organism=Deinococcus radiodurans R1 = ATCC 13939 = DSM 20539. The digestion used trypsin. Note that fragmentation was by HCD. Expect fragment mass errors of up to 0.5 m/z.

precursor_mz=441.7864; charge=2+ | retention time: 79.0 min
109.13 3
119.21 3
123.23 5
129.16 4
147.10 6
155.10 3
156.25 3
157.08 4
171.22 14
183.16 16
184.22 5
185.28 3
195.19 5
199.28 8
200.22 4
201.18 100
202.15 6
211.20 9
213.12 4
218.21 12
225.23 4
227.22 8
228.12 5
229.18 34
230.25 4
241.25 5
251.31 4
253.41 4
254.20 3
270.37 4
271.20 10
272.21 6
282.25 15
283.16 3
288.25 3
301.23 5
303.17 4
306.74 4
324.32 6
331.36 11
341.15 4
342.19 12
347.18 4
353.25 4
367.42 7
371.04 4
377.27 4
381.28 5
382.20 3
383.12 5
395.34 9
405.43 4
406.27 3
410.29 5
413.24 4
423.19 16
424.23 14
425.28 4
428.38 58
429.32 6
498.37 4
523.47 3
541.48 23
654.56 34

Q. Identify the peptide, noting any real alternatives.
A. DLLIPLAK
Reliability: very strong, 99%

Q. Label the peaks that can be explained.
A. [(129.16, "y1-H2O"), (147.10, "y1"), (201.18, "a2"), (211.20, "b2-H2O"), (218.21, "y2"), (229.18, "b2"), (271.20, "y5 2+"), (324.32, "b3-H2O"), (331.36, "y3"), (342.19, "b3"), (428.38, "y4"), (429.32, "y4 isotope"), (541.48, "y5"), (654.56, "y6")]

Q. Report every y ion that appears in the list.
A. y1, y2, y3, y4, y5 and y6.